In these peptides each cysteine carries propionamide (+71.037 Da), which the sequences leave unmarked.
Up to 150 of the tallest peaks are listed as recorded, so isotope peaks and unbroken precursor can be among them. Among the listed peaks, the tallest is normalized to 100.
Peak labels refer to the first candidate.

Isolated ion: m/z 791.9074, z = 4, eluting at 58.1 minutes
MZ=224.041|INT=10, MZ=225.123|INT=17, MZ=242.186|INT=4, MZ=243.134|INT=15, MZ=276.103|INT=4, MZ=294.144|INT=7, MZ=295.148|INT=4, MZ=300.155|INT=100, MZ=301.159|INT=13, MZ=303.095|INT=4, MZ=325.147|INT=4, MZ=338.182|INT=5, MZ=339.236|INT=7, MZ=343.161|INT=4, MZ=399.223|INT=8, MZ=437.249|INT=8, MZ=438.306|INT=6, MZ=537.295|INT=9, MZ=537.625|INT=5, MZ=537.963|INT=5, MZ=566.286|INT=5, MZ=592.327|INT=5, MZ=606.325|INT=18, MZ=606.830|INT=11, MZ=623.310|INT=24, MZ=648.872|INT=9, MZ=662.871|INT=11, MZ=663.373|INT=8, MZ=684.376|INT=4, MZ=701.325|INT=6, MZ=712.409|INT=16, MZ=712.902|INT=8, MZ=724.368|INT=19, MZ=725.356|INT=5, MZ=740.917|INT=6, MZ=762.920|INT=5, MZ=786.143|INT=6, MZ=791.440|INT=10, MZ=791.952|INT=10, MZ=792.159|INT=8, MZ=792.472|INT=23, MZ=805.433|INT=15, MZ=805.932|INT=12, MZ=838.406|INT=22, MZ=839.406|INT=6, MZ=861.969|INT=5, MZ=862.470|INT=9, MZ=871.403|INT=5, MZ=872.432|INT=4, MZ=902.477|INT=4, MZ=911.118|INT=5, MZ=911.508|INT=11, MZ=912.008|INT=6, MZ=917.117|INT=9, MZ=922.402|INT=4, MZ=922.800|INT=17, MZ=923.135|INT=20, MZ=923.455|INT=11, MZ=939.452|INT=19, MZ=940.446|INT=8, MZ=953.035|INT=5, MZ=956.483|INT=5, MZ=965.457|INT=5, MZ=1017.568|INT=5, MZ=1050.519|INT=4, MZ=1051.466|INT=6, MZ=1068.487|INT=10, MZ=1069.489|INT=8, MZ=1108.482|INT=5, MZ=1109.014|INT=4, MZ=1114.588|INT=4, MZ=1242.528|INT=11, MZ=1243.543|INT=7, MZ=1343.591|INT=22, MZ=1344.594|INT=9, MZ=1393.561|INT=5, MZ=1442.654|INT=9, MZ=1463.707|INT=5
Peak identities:
  338.182 y2 +YR
  437.249 y3 +V
  566.286 y4 +E
  623.310 y5 +G
  724.368 y6 +T
  838.406 y7 +N
  939.452 y8 +T
  1068.487 y9 +E
  1242.528 y10 +C
  1343.591 y11 +T
  1442.654 y12 +V
  1108.482 y19²⁺
  922.800 y24³⁺
  243.134 b2 +[Acetyl]-SI
  300.155 b3 +G
  399.223 b4 +V
  805.433 b15²⁺
  537.295 b15³⁺
  861.969 b16²⁺ +I
  911.508 b17²⁺ +V
  1051.466 y9-NH3
  225.123 b2-H2O
  953.035 b18-H2O²⁺
  242.186 int IK
  276.103 int TC
  339.236 int PIK
  438.306 int VPIK
  301.159 b3+i
  537.625 b15³⁺+i
  537.963 b15³⁺+2i
  805.932 b15²⁺+i
  839.406 y7+i
  862.470 b16²⁺+i
  912.008 b17²⁺+i
  923.135 y24³⁺+i
  1069.489 y9+i
  1344.594 y11+i
Proposed peptide: [Acetyl]-SIGVPIKVLHEAEGHIVTCETNTGEVYR
ID confidence: 99%
Modified residues: acetylation on the N-terminus
Molecular formula: C138H222N38O45S
Calculated monoisotopic mass: 3163.5972 Da
Intensity explained: 62%
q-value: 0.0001
Taxon: Mus musculus
Measured neutral mass: 3163.600 Da
Order not shown by the fragments: S1-I2, P5-L9, H10-H15, Y27-R28

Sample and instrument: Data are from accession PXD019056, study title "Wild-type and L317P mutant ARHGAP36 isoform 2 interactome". The biological source of the sample is Mus musculus. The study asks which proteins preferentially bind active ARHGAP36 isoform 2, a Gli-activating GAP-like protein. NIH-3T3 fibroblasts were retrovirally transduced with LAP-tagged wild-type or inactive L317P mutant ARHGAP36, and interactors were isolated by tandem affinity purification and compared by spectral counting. Sample conditions: strain: NIH-3T3; material: fibroblast cells; treatment: retroviral transduction of ARHGAP36-LAP; time: 24 hours after transduction; medium: DMEM with 10% calf serum; extract: LAP tandem affinity purification (anti-GFP and S-protein beads), on-bead digest. The digestion used trypsin.